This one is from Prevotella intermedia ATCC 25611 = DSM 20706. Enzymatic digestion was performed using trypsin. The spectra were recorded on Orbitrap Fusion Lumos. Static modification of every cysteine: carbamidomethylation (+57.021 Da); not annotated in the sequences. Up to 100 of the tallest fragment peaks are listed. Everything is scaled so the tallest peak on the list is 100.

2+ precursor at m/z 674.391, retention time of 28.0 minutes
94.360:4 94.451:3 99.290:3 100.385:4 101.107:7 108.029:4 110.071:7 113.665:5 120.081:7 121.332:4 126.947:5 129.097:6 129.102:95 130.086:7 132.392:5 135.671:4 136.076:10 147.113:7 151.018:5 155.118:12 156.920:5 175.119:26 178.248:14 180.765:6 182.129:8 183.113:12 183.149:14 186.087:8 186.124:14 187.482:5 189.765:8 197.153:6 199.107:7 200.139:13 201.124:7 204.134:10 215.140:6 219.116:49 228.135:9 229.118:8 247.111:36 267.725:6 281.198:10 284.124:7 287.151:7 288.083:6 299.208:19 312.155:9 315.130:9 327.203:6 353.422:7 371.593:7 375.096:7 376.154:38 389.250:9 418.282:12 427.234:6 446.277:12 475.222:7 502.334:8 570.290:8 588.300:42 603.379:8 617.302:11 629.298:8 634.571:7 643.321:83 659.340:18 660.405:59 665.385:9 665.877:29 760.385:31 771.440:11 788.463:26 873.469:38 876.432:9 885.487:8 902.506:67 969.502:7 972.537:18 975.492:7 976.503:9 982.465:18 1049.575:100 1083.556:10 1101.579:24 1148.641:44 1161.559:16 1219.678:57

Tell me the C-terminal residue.
The residue is arginine (R).

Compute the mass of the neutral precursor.
In daltons, 1346.767, from (m/z − 1.00728) × 2.

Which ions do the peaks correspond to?
175.119 y1
389.250 y3
502.334 y4
603.379 y5
660.405 y6
788.463 y7
902.506 y8
1049.575 y9
1148.641 y10
1219.678 y11
200.139 b2
299.208 b3
446.277 b4
771.440 y7-NH3
885.487 y8-NH3
182.129 b2-H2O
183.113 b2-NH3
281.198 b3-H2O
101.107 a1
418.282 a4
665.385 precursor-H2O++
665.877 precursor-NH3++
120.081 F immonium

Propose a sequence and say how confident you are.
KAVFNQGTITIR, 99%